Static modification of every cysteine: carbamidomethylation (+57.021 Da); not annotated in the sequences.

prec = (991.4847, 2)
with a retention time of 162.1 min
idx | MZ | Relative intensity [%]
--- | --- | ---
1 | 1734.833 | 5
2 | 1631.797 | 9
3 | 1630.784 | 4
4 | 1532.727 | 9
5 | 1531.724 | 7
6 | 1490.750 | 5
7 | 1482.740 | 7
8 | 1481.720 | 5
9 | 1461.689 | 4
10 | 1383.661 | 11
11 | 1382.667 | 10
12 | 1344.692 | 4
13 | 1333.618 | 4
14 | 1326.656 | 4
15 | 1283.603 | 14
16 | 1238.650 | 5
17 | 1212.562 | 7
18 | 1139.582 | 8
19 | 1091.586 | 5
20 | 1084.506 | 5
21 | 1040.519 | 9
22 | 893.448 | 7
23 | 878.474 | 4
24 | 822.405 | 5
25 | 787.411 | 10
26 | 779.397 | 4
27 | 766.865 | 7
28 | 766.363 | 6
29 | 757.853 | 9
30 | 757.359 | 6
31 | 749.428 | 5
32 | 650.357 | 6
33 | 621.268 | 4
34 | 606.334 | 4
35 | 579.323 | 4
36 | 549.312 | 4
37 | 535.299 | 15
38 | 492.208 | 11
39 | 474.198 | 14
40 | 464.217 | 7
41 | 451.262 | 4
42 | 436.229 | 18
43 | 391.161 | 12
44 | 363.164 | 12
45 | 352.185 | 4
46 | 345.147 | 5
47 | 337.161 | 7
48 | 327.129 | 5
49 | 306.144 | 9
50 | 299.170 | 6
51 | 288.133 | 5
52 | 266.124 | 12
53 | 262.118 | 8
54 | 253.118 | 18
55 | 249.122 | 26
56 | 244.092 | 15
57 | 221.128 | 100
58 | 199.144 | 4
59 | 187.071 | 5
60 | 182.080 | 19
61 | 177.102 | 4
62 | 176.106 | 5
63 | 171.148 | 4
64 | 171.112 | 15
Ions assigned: [(171.112, "int(AV)"), (171.148, "int(VV-CO)"), (182.080, "y1"), (187.071, "int(GE)"), (199.144, "int(VV)"), (221.128, "a2"), (244.092, "int(NE)"), (249.122, "b2"), (253.118, "y2"), (262.118, "int(FN)"), (266.124, "int(HQ)"), (288.133, "b3-H2O"), (299.170, "int(QAV)"), (306.144, "b3"), (337.161, "int(HQA)"), (352.185, "y3"), (363.164, "b4"), (391.161, "int(EFN)"), (436.229, "int(VHQA)"), (451.262, "y4"), (474.198, "b5-H2O"), (492.208, "b5"), (606.334, "y11-H2O++"), (621.268, "b6-H2O"), (650.357, "y6"), (757.359, "b14-H2O++"), (757.853, "b14-NH3++"), (766.363, "b14++"), (766.865, "b14++ iso1"), (787.411, "y7"), (1326.656, "y12-NH3"), (1490.750, "y13"), (1531.724, "b14"), (1532.727, "b14 iso1"), (1630.784, "b15")]
Interpretation: TFGGEFNETLVHQAVVAY (confident)
PTMs: none | Calculated monoisotopic mass: 1980.9581 Da | Precursor error: -1.7 ppm | Backbone bonds with an ion: 10 of 17 | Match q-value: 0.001 | Cleavage: one end was not made by the enzyme | Order not fixed by the main ion series: T1-F2, F6-V11, Q13-A14

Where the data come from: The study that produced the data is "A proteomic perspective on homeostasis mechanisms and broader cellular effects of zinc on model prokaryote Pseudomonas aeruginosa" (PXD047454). The sample was obtained from Pseudomonas aeruginosa PAO1. Proteomic study of how zinc availability affects Pseudomonas aeruginosa, comparing cultures grown in M9 minimal medium with or without 14.2 µM added Zn2+. Strain MPAO1 and a cntM knockout unable to make the zinc-complexing metabolite pseudopaline were used, with biological triplicates analysed by both DDA and DIA. Experimental condition: material: cells; medium: M9 minimal medium; time: 16 h (mid-log phase). Enzyme used for proteolysis: trypsin. Mass spectrometer: Q Exactive.